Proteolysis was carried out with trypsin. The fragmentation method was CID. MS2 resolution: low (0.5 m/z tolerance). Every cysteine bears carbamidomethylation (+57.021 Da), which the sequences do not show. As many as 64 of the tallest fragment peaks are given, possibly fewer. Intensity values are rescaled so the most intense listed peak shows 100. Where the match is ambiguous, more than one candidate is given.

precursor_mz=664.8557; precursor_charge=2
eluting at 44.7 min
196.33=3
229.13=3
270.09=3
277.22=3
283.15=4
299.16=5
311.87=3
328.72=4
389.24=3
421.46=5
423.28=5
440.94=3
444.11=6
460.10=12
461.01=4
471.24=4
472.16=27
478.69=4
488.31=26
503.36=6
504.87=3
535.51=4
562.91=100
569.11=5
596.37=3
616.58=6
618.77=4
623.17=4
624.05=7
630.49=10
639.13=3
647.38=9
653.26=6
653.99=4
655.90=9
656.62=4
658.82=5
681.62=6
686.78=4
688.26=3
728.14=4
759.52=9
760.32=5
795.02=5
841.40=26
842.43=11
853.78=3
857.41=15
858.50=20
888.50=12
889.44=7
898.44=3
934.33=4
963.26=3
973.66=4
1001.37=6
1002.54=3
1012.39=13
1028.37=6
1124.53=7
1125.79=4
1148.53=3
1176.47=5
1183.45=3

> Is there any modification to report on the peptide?
Yes. To be listed: a heavy SILAC label on K12.

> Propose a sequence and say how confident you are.
EVVLEEGTTAFK[Label:13C(6)] 99%

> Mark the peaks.
b2 229.13
y2-NH3 283.15
b4-H2O 423.28
y4 472.16
y6 630.49
prec-H2O 2+ 655.90
y7 759.52
y7 M+1 760.32
b8 857.41
y8 888.50
y8 M+1 889.44
b11 1176.47